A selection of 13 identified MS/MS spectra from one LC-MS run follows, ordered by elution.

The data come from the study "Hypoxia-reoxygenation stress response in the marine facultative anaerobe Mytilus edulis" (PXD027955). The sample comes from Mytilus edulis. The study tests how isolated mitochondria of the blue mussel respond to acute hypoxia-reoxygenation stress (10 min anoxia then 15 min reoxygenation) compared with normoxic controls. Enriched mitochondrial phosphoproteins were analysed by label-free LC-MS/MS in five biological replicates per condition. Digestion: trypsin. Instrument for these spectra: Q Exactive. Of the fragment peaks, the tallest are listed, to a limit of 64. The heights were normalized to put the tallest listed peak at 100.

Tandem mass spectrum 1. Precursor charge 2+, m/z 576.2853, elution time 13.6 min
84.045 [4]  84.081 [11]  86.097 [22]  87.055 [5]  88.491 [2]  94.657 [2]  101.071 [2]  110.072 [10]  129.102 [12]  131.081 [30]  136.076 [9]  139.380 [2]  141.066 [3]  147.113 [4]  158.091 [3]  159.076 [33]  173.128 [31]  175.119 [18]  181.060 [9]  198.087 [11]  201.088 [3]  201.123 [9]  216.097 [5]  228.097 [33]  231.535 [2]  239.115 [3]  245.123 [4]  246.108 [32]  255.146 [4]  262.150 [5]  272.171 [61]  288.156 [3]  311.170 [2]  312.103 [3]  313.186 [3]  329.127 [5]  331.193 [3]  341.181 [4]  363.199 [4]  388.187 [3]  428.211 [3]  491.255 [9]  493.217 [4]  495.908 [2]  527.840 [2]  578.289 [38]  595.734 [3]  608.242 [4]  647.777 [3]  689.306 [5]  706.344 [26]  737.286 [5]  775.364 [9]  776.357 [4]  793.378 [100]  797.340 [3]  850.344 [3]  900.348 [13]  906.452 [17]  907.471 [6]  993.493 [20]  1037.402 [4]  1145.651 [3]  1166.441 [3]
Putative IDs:
#1 SASLSQSQTSR	firm
Modified residues: none
Explained intensity: 69%
Bond coverage: 9 of 10
Marked peaks:
- Imm-Q-NH3, 84.05
- Imm-L/I, 86.10
- Imm-Q, 101.07
- a2, 131.08
- b2-H2O, 141.07
- y1-NH3, 158.09
- b2, 159.08
- internal SL-CO, 173.13
- y1, 175.12
- internal SQ-H2O, 198.09
- internal SL, 201.12
- internal SQ, 216.10
- b3-H2O, 228.10
- y2-NH3, 245.12
- b3, 246.11
- y2, 262.15
- internal SLS, 288.16
- b4-H2O, 341.18
- y3, 363.20
- y7-H2O++, 388.19
- b5-H2O, 428.21
- y4, 491.26
- y5, 578.29
- y6, 706.34
- y7-H2O, 775.36
- y7-NH3, 776.36
- y7, 793.38
- y8, 906.45
- y9, 993.49

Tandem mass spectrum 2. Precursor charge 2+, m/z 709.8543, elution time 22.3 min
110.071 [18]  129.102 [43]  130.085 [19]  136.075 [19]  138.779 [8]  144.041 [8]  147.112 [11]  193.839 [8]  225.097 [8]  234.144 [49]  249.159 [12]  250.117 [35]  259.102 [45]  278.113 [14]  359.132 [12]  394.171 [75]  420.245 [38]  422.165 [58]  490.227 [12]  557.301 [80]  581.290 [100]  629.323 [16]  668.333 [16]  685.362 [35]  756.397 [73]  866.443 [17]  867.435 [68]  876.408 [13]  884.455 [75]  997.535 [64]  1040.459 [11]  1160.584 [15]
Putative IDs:
#1 GSNYIQAQHSVSK	firm
Modified residues: none
Explained intensity: 80%
Bond coverage: 9 of 12
Marked peaks:
- Imm-H, 110.07
- y1-H2O, 129.10
- y1-NH3, 130.09
- Imm-Y, 136.08
- y1, 147.11
- internal HS, 225.10
- y2, 234.14
- internal NY-CO, 250.12
- b3, 259.10
- internal NY, 278.11
- a4, 394.17
- y4, 420.25
- b4, 422.17
- y5, 557.30
- y6-NH3, 668.33
- y6, 685.36
- y7, 756.40
- y8-H2O, 866.44
- y8-NH3, 867.44
- y8, 884.46
- y9, 997.54

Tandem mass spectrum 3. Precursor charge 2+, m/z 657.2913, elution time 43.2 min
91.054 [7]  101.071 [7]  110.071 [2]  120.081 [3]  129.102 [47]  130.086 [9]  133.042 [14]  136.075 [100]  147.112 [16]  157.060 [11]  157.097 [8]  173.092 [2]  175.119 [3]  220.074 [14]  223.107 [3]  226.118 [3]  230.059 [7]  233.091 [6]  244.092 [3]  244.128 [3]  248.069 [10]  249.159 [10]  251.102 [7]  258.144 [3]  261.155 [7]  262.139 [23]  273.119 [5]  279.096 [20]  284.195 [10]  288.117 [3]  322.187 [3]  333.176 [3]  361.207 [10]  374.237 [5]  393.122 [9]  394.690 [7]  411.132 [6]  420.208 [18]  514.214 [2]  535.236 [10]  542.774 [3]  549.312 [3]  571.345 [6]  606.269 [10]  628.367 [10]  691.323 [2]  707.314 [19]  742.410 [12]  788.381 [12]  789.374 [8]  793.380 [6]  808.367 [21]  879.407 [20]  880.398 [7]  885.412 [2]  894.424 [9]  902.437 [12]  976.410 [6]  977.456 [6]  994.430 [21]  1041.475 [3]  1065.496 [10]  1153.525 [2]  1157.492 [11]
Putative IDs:
#1 GVYDATTADSADK	good
Modified residues: none
Explained intensity: 57%
Bond coverage: 11 of 12
Marked peaks:
- a2, 129.10
- y1-NH3, 130.09
- Imm-Y, 136.08
- y1, 147.11
- b2, 157.10
- internal AT, 173.09
- y2-H2O, 244.13
- internal YD-CO, 251.10
- y2, 262.14
- internal YD, 279.10
- internal DAT, 288.12
- y3, 333.18
- y4, 420.21
- y5, 535.24
- y6, 606.27
- y7, 707.31
- y8, 808.37
- y9, 879.41
- y10-H2O, 976.41
- y10, 994.43
- y11, 1157.49

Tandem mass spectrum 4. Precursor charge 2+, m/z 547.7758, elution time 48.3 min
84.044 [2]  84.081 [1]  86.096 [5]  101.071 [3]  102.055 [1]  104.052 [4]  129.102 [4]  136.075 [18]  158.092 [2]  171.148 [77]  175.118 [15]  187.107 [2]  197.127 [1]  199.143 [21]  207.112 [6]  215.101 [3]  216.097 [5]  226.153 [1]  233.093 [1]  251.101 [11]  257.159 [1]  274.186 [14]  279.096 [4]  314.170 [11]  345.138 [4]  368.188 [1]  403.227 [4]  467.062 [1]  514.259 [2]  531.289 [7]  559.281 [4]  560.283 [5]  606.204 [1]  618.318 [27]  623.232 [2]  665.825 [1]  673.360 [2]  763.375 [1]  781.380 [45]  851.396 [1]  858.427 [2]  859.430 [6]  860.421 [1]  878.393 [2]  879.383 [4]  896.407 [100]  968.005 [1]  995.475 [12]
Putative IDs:
#1 VVDYSQEVR	firm
Modified residues: none
Explained intensity: 89%
Bond coverage: 8 of 8
Marked peaks:
- Imm-E-H2O, 84.04
- Imm-Q, 101.07
- Imm-E, 102.06
- Imm-Y, 136.08
- y1-NH3, 158.09
- a2, 171.15
- y1, 175.12
- internal VD-CO, 187.11
- b2, 199.14
- internal VD, 215.10
- internal SQ, 216.10
- internal YS-H2O, 233.09
- internal YS, 251.10
- y2-NH3, 257.16
- y2, 274.19
- internal DY, 279.10
- b3, 314.17
- internal SQE, 345.14
- y3, 403.23
- y4-NH3, 514.26
- y4, 531.29
- y5, 618.32
- y6-H2O, 763.38
- y6, 781.38
- y7-H2O, 878.39
- y7-NH3, 879.38
- y7, 896.41
- y8, 995.48

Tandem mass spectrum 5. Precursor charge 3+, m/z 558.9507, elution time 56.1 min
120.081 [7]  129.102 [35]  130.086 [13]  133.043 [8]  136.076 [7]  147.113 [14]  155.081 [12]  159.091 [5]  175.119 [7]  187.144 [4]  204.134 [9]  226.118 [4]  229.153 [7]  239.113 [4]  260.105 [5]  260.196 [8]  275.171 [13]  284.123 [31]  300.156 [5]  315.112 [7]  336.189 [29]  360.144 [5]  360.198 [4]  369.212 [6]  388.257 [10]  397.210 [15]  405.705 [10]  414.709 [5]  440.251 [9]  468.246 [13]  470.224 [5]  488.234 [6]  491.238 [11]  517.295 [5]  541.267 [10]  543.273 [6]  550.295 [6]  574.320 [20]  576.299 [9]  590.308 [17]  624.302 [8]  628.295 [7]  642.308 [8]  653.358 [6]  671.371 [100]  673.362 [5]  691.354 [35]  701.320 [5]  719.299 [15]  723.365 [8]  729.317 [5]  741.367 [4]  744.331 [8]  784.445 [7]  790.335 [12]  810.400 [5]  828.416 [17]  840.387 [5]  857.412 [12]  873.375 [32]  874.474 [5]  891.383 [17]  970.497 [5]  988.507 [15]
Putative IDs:
#1 KTEEAC(cam)ATLPGELAGK	firm
Modified residues: carbamidomethylation on C6
Explained intensity: 60%
Bond coverage: 11 of 15
Marked peaks:
- y1-H2O, 129.10
- y1-NH3, 130.09
- Imm-C(cam), 133.04
- y1, 147.11
- internal PG, 155.08
- y2, 204.13
- y3, 275.17
- internal PGE, 284.12
- internal GEL, 300.16
- y7++, 336.19
- internal TLPG, 369.21
- y4, 388.26
- internal LPGE, 397.21
- internal PGELA, 468.25
- b4-H2O, 470.22
- b4, 488.23
- y5, 517.30
- b5-H2O, 541.27
- y6, 574.32
- y7-H2O, 653.36
- y7, 671.37
- b6, 719.30
- y8, 784.45
- b7, 790.34
- b8-H2O, 873.38
- b8, 891.38

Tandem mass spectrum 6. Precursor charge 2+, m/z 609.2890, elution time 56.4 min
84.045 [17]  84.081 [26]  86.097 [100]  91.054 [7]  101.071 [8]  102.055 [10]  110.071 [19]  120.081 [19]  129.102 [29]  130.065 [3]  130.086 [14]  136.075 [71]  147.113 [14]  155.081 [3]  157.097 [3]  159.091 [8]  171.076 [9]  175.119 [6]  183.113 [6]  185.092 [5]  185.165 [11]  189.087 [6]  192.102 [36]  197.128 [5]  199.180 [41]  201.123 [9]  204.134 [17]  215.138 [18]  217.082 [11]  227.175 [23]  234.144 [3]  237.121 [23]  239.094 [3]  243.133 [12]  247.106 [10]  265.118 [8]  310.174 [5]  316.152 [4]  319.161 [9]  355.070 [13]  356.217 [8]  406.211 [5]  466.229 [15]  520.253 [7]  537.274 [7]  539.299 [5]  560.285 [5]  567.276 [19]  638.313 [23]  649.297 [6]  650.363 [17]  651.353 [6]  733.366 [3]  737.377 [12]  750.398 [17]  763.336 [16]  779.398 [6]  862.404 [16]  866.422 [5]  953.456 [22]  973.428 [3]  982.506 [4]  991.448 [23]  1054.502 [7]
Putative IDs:
#1 YTSEVATFDGK	firm
Modified residues: none
Explained intensity: 41%
Bond coverage: 10 of 10
Marked peaks:
- Imm-E-H2O, 84.05
- Imm-K-NH3, 84.08
- Imm-E, 102.06
- Imm-F, 120.08
- y1-H2O, 129.10
- y1-NH3, 130.09
- Imm-Y, 136.08
- y1, 147.11
- y2, 204.13
- a2, 237.12
- b2-H2O, 247.11
- b2, 265.12
- internal SEV, 316.15
- y3, 319.16
- y4, 466.23
- y5, 567.28
- y6, 638.31
- y7, 737.38
- y8, 866.42
- y9, 953.46
- y10, 1054.50

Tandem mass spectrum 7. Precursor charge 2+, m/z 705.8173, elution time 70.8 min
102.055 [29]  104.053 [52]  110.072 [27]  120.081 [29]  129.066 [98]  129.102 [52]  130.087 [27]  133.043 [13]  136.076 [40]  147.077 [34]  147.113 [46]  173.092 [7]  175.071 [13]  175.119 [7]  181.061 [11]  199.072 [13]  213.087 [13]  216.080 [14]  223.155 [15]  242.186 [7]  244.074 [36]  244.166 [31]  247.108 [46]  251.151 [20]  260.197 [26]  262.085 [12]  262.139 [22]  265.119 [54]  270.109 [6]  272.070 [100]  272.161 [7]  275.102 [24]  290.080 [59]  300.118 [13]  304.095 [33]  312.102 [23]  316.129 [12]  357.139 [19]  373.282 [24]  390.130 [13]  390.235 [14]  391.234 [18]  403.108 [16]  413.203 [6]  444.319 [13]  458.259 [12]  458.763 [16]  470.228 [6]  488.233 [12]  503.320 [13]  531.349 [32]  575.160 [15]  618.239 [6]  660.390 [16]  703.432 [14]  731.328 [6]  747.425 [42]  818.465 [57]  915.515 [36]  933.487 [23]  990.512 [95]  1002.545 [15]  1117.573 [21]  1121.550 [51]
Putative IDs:
#1 EC(cam)MGDASESALLK	firm
Modified residues: carbamidomethylation on C2
Explained intensity: 50%
Bond coverage: 11 of 12
Marked peaks:
- a1, 102.06
- Imm-M, 104.05
- y1-H2O, 129.10
- y1-NH3, 130.09
- Imm-C(cam), 133.04
- y1, 147.11
- y2-H2O, 242.19
- y2, 260.20
- a2, 262.09
- b2-H2O, 272.07
- internal SAL, 272.16
- b2, 290.08
- internal MGD, 304.10
- y3, 373.28
- b3-H2O, 403.11
- y4, 444.32
- y5, 531.35
- b5-H2O, 575.16
- y6, 660.39
- y7, 747.43
- y8, 818.47
- y9, 933.49
- y10, 990.51
- y11, 1121.55

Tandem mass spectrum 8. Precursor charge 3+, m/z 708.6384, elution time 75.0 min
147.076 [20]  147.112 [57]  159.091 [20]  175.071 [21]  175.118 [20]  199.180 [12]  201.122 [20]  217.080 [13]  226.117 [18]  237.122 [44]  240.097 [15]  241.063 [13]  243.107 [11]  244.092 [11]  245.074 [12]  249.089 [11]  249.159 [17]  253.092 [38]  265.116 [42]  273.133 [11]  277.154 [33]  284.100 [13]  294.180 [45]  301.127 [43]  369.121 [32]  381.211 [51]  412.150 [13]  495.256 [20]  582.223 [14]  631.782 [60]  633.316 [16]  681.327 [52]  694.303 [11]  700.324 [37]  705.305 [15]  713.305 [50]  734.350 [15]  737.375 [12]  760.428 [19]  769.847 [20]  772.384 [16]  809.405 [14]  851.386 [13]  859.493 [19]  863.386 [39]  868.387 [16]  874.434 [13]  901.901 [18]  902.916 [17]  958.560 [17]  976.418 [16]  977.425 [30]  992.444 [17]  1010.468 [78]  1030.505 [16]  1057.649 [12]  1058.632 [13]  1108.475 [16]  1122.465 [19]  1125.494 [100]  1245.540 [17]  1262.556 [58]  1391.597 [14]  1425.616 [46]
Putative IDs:
#1 SSM(ox)TYLYHDSNQWNSFK	good
Modified residues: oxidation on M3
Explained intensity: 64%
Bond coverage: 14 of 16
Marked peaks:
- a2, 147.08
- y1, 147.11
- Imm-W, 159.09
- b2, 175.07
- internal TY-CO, 237.12
- internal NQ, 243.11
- internal M(ox)T, 249.09
- internal HD, 253.09
- internal TY, 265.12
- internal YH-CO, 273.13
- y2-NH3, 277.15
- y2, 294.18
- internal YH, 301.13
- y3, 381.21
- internal M(ox)TY, 412.15
- y4, 495.26
- y10++, 631.78
- y5, 681.33
- y11++, 713.31
- y12++, 769.85
- y6, 809.41
- y13++, 851.39
- y14++, 901.90
- y8-H2O, 992.44
- y8, 1010.47
- y9-NH3, 1108.48
- y9, 1125.49
- y10-NH3, 1245.54
- y10, 1262.56
- y11, 1425.62

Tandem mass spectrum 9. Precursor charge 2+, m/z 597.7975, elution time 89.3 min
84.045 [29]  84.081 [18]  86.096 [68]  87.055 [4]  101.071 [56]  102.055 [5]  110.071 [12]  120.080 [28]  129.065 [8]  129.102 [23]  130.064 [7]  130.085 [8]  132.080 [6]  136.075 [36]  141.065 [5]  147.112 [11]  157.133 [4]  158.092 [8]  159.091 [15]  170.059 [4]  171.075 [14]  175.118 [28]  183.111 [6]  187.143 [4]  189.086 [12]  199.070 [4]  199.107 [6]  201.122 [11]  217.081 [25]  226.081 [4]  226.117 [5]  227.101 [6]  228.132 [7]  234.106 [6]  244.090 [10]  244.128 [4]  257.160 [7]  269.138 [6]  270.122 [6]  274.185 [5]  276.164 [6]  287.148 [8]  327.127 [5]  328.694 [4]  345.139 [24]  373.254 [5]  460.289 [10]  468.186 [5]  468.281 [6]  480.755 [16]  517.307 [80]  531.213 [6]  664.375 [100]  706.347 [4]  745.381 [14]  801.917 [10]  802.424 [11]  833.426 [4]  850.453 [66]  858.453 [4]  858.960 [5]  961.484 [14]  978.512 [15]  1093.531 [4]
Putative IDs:
#1 TDQWFGSVVR	firm
Modified residues: none
Explained intensity: 61%
Bond coverage: 9 of 9
Marked peaks:
- Imm-Q-NH3, 84.05
- Imm-Q, 101.07
- Imm-F, 120.08
- y1-NH3, 158.09
- Imm-W, 159.09
- y1, 175.12
- a2, 189.09
- b2-H2O, 199.07
- b2, 217.08
- internal GSV-H2O, 226.12
- internal DQ, 244.09
- internal GSV, 244.13
- y2-NH3, 257.16
- y2, 274.19
- b3-H2O, 327.13
- b3, 345.14
- y3, 373.25
- y4, 460.29
- y8-H2O++, 480.76
- y5, 517.31
- b4, 531.21
- y6, 664.38
- y7-NH3, 833.43
- y7, 850.45
- y8-NH3, 961.48
- y8, 978.51
- y9, 1093.53

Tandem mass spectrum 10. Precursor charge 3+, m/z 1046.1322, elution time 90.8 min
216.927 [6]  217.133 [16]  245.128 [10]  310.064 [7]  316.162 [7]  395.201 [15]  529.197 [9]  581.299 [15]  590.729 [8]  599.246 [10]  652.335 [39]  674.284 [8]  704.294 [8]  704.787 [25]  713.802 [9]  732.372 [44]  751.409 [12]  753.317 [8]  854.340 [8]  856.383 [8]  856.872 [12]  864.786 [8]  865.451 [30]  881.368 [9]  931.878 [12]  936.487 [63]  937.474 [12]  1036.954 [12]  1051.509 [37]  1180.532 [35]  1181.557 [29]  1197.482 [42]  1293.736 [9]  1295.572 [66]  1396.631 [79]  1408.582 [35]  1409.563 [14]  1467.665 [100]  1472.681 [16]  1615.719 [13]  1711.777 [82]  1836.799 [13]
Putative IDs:
#1 QGEEKHEFDNPNPFATDEDANVASVGYR	good
Modified residues: none
Explained intensity: 75%
Bond coverage: 12 of 27
Marked peaks:
- internal PF-CO, 217.13
- internal PF, 245.13
- internal PFA, 316.16
- y3, 395.20
- internal HEFD, 529.20
- y5, 581.30
- b10-NH3++, 599.25
- y6, 652.34
- b12-H2O++, 704.29
- b12-NH3++, 704.79
- y7, 751.41
- b13-NH3++, 753.32
- y16++, 856.38
- y8, 865.45
- y9, 936.49
- y10, 1051.51
- y11, 1180.53
- b10-NH3, 1197.48
- y12, 1295.57
- y13, 1396.63
- b12-NH3, 1408.58
- y14, 1467.67
- y16, 1711.78

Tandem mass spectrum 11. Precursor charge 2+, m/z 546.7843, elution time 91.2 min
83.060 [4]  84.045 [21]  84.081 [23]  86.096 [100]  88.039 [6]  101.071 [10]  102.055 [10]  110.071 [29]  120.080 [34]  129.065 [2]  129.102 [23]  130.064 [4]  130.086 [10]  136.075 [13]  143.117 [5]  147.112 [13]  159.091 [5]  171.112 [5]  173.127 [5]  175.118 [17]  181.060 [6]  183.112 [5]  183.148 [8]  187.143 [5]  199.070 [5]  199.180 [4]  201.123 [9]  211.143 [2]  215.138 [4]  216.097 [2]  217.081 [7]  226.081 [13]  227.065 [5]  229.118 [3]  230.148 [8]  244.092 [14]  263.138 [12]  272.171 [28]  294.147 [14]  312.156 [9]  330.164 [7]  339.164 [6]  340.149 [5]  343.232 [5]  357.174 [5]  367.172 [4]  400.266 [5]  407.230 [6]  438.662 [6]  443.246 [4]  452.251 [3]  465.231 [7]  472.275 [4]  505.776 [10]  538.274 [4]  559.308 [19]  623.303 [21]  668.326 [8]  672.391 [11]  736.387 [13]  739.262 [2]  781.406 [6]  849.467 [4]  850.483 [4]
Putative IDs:
#1 QDILSELM(ox)K	firm
Modified residues: oxidation on M8
Explained intensity: 66%
Bond coverage: 6 of 8
Marked peaks:
- Imm-E-H2O, 84.05
- Imm-K-NH3, 84.08
- Imm-L/I, 86.10
- Imm-D, 88.04
- a1, 101.07
- Imm-E, 102.06
- y1-H2O, 129.10
- y1-NH3, 130.09
- y1, 147.11
- internal LS-CO, 173.13
- internal LS-H2O, 183.11
- internal SE-H2O, 199.07
- internal LS, 201.12
- a2, 216.10
- internal SE, 217.08
- b2-H2O, 226.08
- b2-NH3, 227.07
- internal DI, 229.12
- y2-CH4SO, 230.15
- b2, 244.09
- y2, 294.15
- y5++, 312.16
- internal LSE, 330.16
- b3-H2O, 339.16
- b3-NH3, 340.15
- y3-CH4SO, 343.23
- b3, 357.17
- y3, 407.23
- internal ILSE, 443.25
- b4-H2O, 452.25
- y4-CH4SO, 472.28
- y5-CH4SO, 559.31
- y5, 623.30
- b6-H2O, 668.33
- y6-CH4SO, 672.39
- y6, 736.39
- b7-H2O, 781.41
- y7, 849.47

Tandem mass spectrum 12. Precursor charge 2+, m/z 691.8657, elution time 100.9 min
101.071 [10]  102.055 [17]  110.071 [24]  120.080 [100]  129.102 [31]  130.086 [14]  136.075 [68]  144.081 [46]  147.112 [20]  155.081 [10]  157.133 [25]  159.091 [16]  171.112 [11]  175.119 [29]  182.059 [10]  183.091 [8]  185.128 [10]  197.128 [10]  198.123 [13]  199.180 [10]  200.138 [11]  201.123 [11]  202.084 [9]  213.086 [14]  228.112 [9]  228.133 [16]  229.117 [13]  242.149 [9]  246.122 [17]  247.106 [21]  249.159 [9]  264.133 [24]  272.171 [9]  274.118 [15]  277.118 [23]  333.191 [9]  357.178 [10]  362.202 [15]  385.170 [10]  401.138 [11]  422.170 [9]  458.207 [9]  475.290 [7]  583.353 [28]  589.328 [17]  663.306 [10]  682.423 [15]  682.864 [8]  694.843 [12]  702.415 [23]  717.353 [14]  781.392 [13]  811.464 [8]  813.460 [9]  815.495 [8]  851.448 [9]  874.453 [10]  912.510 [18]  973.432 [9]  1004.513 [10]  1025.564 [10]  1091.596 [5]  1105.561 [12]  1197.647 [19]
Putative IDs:
#1 QYFEIININTK	firm
Modified residues: none
Explained intensity: 40%
Bond coverage: 7 of 10
Marked peaks:
- a1, 101.07
- Imm-E, 102.06
- Imm-F, 120.08
- y1-H2O, 129.10
- y1-NH3, 130.09
- Imm-Y, 136.08
- y1, 147.11
- a2, 264.13
- b2-H2O, 274.12
- y3, 362.20
- b3-NH3, 422.17
- y4, 475.29
- y5, 589.33
- b5-H2O, 663.31
- parent-H2O++, 682.86
- y6, 702.42
- y7, 815.50
- b8-NH3, 1004.51
- y9, 1091.60

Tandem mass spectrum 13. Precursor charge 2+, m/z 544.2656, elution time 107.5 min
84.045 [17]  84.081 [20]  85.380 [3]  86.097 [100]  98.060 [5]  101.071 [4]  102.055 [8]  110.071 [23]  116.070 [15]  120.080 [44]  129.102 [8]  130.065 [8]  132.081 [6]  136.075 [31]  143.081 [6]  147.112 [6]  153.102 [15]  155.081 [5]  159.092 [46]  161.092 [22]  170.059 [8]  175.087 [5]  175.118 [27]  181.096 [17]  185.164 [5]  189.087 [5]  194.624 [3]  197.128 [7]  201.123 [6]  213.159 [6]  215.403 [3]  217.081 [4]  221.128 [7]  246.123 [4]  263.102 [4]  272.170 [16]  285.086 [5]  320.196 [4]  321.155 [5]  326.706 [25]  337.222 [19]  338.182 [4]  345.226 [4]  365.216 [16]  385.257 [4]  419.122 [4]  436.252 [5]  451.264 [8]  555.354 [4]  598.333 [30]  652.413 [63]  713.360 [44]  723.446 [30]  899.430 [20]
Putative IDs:
#1 TSWDFLYR	firm
Modified residues: none
Explained intensity: 48%
Bond coverage: 6 of 7
Marked peaks:
- Imm-L/I, 86.10
- Imm-F, 120.08
- Imm-Y, 136.08
- Imm-W, 159.09
- a2, 161.09
- y1, 175.12
- b2, 189.09
- internal DF, 263.10
- y2-NH3, 321.16
- y2, 338.18
- y3, 451.26
- y4, 598.33
- y5, 713.36
- y6, 899.43